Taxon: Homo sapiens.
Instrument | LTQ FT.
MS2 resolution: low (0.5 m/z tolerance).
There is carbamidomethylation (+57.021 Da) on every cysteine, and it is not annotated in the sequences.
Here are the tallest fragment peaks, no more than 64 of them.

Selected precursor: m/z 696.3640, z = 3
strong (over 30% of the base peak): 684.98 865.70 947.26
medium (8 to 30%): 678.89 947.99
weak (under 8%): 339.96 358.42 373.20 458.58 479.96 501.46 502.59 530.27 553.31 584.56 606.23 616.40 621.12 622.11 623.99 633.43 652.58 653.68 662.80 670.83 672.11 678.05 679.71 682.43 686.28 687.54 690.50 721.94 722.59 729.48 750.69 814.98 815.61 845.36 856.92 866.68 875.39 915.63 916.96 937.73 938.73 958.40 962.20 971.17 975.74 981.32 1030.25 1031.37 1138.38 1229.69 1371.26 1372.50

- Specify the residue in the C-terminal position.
  Lysine, K.

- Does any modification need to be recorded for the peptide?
  No modification to report.

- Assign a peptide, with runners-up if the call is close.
  1. GHYTEGAELVDSVLDVVRK - 90%

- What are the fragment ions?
  y4 501.46
y4 13C 502.59
y5 616.40
y11(2+) 622.11
prec-H2O(3+) 690.50
y13(2+) 721.94
y6 729.48
y14(2+) 750.69
y15(2+) 814.98
y16(2+) 865.70
y8 915.63
y17(2+) 947.26
b18(2+) 971.17

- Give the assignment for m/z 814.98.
  mz=814.98; ion=y15(2+); description=the last 15 residues (EGAELVDSVLDVVRK), charge 2+

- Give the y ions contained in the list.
  y4, y5, y6, y8, y11, y13, y14, y15, y16 and y17.

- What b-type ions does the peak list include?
  b18.